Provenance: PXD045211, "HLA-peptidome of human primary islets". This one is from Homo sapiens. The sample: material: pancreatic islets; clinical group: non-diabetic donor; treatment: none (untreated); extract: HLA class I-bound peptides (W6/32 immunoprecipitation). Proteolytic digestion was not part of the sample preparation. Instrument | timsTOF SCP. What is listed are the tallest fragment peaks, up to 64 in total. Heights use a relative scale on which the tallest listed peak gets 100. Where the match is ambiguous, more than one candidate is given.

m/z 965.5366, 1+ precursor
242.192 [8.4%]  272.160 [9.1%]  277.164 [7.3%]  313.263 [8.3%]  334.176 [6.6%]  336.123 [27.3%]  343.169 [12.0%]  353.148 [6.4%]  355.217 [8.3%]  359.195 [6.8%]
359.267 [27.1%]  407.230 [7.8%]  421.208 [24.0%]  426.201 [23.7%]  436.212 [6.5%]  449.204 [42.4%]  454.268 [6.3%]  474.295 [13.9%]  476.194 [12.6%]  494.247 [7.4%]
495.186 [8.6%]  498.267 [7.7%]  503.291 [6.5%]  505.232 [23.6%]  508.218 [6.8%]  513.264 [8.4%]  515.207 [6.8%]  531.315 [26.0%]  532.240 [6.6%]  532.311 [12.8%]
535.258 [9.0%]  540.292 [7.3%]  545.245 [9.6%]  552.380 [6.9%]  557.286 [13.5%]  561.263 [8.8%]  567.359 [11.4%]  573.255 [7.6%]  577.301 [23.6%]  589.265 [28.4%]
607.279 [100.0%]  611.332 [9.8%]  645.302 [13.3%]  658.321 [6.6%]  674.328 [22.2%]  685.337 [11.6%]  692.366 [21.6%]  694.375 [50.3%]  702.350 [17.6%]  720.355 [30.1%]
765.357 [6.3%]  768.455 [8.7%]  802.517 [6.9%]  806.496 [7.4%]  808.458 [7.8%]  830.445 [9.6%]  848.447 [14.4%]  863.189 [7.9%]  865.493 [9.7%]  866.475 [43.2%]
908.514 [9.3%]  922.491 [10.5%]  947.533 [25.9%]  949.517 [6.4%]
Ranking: {"GTIYGDLKV": "very strong"}
Monoisotopic mass: 964.5229 Da
Precursor error: +6.6 ppm
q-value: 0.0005
Source protein: Alanine--tRNA ligase, cytoplasmic (AARS1, P49588)
Precursor neutral mass: 964.529 Da
Peak assignments: 272.16 (b3), 334.18 (int. IYG), 336.12 (int. YGD), 359.27 (y3), 449.20 (int. IYGD), 474.30 (y4), 531.32 (y5), 532.31 (y5 isotope), 589.27 (b6-H2O), 607.28 (b6), 692.37 (a7), 694.38 (y6), 702.35 (b7-H2O), 720.36 (b7), 830.45 (b8-H2O), 848.45 (b8), 908.51 (y8), 947.53 (parent-H2O)